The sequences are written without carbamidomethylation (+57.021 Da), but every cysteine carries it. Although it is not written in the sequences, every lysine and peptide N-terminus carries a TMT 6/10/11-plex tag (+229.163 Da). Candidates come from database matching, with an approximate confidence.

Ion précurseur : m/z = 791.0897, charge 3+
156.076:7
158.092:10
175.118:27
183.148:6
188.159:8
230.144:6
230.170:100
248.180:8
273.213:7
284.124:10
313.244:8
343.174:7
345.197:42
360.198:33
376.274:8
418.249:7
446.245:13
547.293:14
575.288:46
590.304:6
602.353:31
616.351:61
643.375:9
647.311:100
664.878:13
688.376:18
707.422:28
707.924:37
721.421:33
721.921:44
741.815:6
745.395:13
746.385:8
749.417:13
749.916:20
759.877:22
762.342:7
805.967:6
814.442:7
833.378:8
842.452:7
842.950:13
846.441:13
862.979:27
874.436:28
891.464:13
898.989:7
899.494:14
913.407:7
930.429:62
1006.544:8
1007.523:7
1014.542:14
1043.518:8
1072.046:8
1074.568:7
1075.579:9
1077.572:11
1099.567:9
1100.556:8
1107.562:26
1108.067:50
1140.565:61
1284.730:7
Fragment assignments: 175.118 is y1; 360.198 is y3; 647.311 is y6; 762.342 is y7; 833.378 is y8; 930.429 is y9; 1043.518 is y10; 1140.565 is y11; 749.417 is y12^2; 842.452 is y14^2; 898.989 is y15^2; 345.197 is b1; 446.245 is b2; 575.288 is b3; 688.376 is b4; 745.395 is b5; 874.436 is b6; 616.351 is b7^2; 664.878 is b8^2; 721.421 is b9^2; 862.979 is b12^2; 1006.544 is b15^2; 158.092 is y1-NH3; 343.174 is y3-NH3; 913.407 is y9-NH3; 418.249 is a2; 547.293 is a3; 846.441 is a6; 284.124 is int. PAD; 230.170 is tag ion; 721.921 is b9^2 M+1; 749.916 is y12^2 M+1; 842.950 is y14^2 M+1; 899.494 is y15^2 M+1
Rank 1: DTELGEKPLPADASEQGR
Estimated confidence: 0.99
Other possibilities: none close
Molecular formula: C95[13C]8H169N25[15N]2O36
Precursor mass error: +1.7 ppm
Share of listed intensity explained: 70%
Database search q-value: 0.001
Protein's organism: Mus musculus
Precursor neutral mass: 2370.247 Da

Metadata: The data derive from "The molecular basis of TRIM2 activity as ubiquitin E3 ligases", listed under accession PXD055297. The study covers Homo sapiens and Mus musculus. Experimental condition: method: TMT isobaric labelling, high pH reversed-phase fractionation, nanoLC-MS/MS DDA; fraction: fraction 7. Proteolytic enzyme: trypsin. Ion dissociation was performed by HCD.